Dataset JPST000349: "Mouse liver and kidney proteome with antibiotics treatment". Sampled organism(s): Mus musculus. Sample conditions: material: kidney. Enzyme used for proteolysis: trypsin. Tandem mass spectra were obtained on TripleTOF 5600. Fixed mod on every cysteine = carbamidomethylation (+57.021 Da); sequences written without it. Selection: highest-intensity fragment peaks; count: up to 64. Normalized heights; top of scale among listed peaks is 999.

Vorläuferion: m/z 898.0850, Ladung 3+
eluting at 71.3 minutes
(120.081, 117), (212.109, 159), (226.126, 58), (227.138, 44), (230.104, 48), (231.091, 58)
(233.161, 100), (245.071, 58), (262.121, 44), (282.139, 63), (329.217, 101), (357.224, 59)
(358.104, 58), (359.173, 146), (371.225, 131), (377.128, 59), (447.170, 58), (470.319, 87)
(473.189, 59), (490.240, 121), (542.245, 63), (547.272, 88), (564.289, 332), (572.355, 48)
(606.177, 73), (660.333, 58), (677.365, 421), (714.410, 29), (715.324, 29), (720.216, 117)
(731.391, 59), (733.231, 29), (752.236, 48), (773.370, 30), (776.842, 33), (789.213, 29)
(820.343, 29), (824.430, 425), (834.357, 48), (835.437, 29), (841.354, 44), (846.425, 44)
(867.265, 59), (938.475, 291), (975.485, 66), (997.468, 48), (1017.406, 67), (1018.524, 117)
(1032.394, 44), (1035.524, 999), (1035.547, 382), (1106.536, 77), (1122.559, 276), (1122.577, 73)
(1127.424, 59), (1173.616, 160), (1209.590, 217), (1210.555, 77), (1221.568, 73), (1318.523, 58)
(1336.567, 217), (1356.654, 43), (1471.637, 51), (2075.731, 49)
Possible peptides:
#1 VSGILFNDEMDDFSSPNFINQFR - 99%
Precursor mass error: +2.1 ppm
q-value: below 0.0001
Species: Mus musculus
Observed mass: 2691.233 Da
Order not shown by the fragments: V1-D8, N20-R23
Interpreted peaks:
| m/z | ion |
|---|---|
| 120.081 | F immonium |
| 371.225 | int SGIL |
| 547.272 | y4-NH3+ |
| 564.289 | y4+ |
| 660.333 | y5-NH3+ |
| 677.365 | y5+ |
| 824.430 | y6+ |
| 846.425 | b8+ |
| 938.475 | y7+ |
| 975.485 | b9+ |
| 1018.524 | y8-NH3+ |
| 1035.547 | y8+ |
| 1106.536 | b10+ |
| 1122.577 | y9+ |
| 1209.590 | y10+ |
| 1221.568 | b11+ |
| 1336.567 | b12+ |
| 1356.654 | y11+ |